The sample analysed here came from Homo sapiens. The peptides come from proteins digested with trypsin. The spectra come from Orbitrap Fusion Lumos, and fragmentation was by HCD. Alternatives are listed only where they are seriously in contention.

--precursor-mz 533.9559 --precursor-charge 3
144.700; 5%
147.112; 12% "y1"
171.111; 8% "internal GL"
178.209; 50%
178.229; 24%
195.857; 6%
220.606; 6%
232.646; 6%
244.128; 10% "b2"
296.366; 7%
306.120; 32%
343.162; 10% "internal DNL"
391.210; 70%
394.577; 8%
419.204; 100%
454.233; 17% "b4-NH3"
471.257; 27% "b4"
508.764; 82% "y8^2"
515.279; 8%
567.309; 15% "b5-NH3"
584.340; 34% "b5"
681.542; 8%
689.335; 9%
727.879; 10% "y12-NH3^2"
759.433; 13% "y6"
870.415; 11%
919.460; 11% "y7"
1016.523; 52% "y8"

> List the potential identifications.
KDNLIPC[Carbamidomethyl]K[GG]EAGLK
Probability: 0.95